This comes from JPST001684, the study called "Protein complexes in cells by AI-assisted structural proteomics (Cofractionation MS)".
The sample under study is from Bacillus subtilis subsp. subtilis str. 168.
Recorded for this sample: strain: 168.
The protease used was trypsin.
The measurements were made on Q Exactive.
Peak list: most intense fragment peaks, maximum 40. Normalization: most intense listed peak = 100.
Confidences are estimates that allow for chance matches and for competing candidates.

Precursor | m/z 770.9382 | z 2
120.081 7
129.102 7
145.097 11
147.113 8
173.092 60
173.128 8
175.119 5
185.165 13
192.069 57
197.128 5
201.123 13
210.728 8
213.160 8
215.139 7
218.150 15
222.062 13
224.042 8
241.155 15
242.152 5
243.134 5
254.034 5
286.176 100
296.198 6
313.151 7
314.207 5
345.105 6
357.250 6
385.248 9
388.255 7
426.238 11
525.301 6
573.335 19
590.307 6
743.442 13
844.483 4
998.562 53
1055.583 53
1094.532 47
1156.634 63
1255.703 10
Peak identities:
129.102	y1-H2O
145.097	a2
147.113	y1
173.092	b2
185.165	internal-LV-CO
201.123	y2-NH3
213.160	internal-LV
218.150	y2
242.152	internal-GIA
286.176	b3
313.151	internal-TGPG
314.207	y3-NH3
357.250	a4
385.248	b4
388.255	y4
525.301	b6-H2O
573.335	y6
743.442	y8
844.483	y9
998.562	y11
1055.583	y12
1156.634	y13
1255.703	y14
Ranking:
* TALVTGPGTGIGQGIAK | very strong, 99%
PTMs: none; Share of listed intensity explained: 69%; Bonds covered: 11 of 16; From protein: 2-dehydro-3-deoxy-D-gluconate 5-dehydrogenase (kduD, P50842); Observed mass: 1539.862 Da